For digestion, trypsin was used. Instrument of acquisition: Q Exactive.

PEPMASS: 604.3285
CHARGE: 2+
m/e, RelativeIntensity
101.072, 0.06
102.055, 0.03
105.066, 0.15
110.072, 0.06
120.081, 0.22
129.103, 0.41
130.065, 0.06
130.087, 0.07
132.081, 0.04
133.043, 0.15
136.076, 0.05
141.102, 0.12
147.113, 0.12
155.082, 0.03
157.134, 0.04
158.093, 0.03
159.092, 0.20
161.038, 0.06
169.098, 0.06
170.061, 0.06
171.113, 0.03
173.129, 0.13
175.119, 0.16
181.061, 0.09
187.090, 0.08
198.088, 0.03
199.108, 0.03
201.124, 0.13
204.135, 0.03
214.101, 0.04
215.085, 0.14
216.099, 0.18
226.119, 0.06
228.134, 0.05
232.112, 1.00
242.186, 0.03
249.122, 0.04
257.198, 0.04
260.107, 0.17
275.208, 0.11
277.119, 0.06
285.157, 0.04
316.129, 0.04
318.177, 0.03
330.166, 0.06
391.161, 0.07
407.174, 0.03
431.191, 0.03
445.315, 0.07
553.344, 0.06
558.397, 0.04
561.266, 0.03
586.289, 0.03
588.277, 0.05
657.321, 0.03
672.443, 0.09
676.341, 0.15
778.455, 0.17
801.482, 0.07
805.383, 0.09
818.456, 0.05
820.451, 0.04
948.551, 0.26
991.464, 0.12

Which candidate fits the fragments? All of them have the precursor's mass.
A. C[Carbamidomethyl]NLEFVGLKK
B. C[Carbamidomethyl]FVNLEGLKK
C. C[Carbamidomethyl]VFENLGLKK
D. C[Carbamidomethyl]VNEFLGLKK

Answer: C (C[Carbamidomethyl]VFENLGLKK).

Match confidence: very high
Interpreted peaks:
* 147.113 = y1
* 275.208 = y2
* 445.315 = y4
* 558.397 = y5
* 672.443 = y6
* 801.482 = y7
* 948.551 = y8
* 260.107 = b2
* 407.174 = b3
* 129.103 = y1-H2O
* 130.087 = y1-NH3
* 257.198 = y2-H2O
* 133.043 = a1
* 232.112 = a2
* 285.157 = NLG internal
* 391.161 = FEN internal
* 102.055 = imm(E)
* 120.081 = imm(F)